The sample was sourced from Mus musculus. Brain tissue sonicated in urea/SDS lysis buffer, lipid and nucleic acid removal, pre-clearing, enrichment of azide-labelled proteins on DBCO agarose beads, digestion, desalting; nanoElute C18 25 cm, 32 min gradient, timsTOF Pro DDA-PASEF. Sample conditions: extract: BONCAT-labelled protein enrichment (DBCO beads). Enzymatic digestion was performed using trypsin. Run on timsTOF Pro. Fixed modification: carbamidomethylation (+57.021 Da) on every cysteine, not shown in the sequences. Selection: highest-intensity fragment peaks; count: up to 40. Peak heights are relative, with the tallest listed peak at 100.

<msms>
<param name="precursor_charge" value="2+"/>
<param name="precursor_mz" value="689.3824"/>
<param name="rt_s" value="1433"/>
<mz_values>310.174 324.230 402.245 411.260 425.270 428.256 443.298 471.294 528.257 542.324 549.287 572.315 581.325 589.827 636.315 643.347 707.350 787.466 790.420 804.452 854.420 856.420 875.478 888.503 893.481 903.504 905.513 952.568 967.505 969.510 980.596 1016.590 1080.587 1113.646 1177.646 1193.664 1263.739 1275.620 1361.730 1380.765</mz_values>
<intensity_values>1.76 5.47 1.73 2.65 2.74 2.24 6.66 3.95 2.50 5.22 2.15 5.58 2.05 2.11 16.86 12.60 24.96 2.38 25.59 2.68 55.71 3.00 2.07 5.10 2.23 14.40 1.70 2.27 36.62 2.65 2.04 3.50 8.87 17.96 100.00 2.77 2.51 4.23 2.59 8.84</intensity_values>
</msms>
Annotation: y3 +VQR 402.245; y4 +M(+15.99) 549.287; y5 +S 636.315; y6 +A 707.350; y7 +F 854.420; y8 +L 967.505; y9 +L 1080.587; y10 +P 1177.646; b4 411.260; y5-CH4SO 572.315; y7-CH4SO 790.420; y8-CH4SO 903.504; y9-CH4SO 1016.590; y10-CH4SO 1113.646; internal-PLL 324.230; internal-PLLF 471.294
Interpretation: TVPLLFASM(+15.99)VQR
Probability: 99%
Formula: C62H104N16O17S; Matched intensity: 79%; Cleavages seen: 8 of 11; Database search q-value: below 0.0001; Protein: Long-chain fatty acid transport protein 4 (Slc27a4, Q91VE0); Location: 75-86; Precursor neutral mass: 1376.750 Da; Stretches of unproven order: T1-V2, V10-R12